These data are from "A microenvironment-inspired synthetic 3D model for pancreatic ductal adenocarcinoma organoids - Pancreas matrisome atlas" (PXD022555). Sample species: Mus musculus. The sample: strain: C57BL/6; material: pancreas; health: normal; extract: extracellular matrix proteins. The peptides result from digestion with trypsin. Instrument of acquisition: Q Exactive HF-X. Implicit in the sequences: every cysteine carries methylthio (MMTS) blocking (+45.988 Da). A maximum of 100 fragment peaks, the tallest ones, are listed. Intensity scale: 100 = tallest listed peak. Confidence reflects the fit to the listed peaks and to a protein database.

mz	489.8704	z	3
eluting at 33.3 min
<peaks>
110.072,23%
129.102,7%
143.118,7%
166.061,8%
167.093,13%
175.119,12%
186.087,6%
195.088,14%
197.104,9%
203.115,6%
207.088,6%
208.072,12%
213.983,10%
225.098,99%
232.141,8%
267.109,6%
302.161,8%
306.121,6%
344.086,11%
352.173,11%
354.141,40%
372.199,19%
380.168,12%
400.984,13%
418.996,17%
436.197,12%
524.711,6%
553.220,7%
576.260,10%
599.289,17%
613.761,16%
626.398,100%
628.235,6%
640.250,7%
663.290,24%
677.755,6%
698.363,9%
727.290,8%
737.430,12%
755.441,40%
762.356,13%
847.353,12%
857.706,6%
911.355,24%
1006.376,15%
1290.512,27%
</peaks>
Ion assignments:
ion	m/z
y1	175.119
y2	232.141
y4	436.197
y6	640.250
y7	727.290
y13^2+	677.755
y4-CH4SO	372.199
y6-CH4SO	576.260
y7-CH4SO	663.290
y8-CH4SO	762.356
y9-CH4SO	911.355
y13-CH4SO	1290.512
a2	143.118
immonium H	110.072
Plausible peptides:
* IGQGHCVSGM(+15.99)GM(+15.99)GR 90%
Modified residues: oxidation on M10 and oxidation on M12; Chemical formula: C55H94N20O19S4; Monoisotopic mass: 1466.5887 Da; Precursor mass error: +0.5 ppm